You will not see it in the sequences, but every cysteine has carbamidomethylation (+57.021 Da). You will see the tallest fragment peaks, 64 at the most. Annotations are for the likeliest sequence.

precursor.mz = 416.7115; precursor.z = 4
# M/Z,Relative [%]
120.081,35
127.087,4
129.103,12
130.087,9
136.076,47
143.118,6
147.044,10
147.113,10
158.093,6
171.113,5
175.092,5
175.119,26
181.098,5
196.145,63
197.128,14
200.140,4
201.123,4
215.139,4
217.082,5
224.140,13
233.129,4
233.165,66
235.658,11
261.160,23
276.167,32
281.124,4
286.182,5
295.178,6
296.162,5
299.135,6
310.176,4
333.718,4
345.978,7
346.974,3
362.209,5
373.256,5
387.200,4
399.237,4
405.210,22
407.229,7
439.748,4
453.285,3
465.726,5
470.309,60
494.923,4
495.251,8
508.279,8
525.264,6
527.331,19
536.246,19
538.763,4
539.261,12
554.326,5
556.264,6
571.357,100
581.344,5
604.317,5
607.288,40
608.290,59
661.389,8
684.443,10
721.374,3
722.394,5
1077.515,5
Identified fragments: 147.113 [y1+]; 310.176 [y2+]; 407.229 [y3+]; 722.394 [y6+]; 439.748 [y7++]; 508.279 [y8++]; 129.103 [y1-H2O+]; 130.087 [y1-NH3+]; 120.081 [immonium F]; 136.076 [immonium Y]
Call: YQDELHRPAFPYK [probable]
Modified residues: none
Monoisotopic mass: 1662.8154 Da
Mass error: +0.9 ppm
Share of listed intensity explained: 15%
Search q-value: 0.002
Observed mass: 1662.817 Da
Termini: one end was not made by the enzyme
Order not shown by the fragments: Y1-L5, P8-F10

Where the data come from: The sample comes from Moorella thermoacetica ATCC 39073. Conditions of this sample: strain: ATCC 39073. enzyme=trypsin. Data were collected with HCD fragmentation on Orbitrap Fusion Lumos.